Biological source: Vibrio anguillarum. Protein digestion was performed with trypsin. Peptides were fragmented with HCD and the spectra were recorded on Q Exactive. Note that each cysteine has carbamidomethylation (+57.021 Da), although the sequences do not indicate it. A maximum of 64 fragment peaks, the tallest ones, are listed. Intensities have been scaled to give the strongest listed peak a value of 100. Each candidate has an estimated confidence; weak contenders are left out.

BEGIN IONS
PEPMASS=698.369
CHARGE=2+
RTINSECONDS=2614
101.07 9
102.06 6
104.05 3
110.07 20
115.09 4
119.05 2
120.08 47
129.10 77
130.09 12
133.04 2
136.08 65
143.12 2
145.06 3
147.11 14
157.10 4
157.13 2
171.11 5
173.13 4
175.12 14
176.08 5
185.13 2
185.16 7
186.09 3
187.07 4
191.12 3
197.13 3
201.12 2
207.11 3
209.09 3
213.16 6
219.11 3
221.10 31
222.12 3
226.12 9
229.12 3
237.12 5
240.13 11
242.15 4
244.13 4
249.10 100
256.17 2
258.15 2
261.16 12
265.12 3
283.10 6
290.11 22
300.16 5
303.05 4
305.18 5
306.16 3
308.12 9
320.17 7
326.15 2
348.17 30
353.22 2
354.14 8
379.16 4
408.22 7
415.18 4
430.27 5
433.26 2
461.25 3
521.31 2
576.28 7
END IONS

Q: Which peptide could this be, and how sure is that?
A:
1. [Gln->pyro-Glu]-QHVIDLGEIFNK 0.99

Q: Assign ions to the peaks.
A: 147.11 (y1), 261.16 (y2), 408.22 (y3), 521.31 (y4), 249.10 (b2), 348.17 (b3), 461.25 (b4), 576.28 (b5), 129.10 (y1-H2O), 130.09 (y1-NH3), 244.13 (y2-NH3), 221.10 (a2), 320.17 (a3), 433.26 (a4), 143.12 (internal LG-CO), 171.11 (internal LG), 185.16 (internal VI-CO), 187.07 (internal GE), 201.12 (internal ID-CO), 213.16 (internal VI), 229.12 (internal ID), 300.16 (internal LGE), 415.18 (internal DLGE), 101.07 (imm Q), 102.06 (imm E), 110.07 (imm H), 120.08 (imm F)

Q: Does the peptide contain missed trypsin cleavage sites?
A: Missed sites: 0.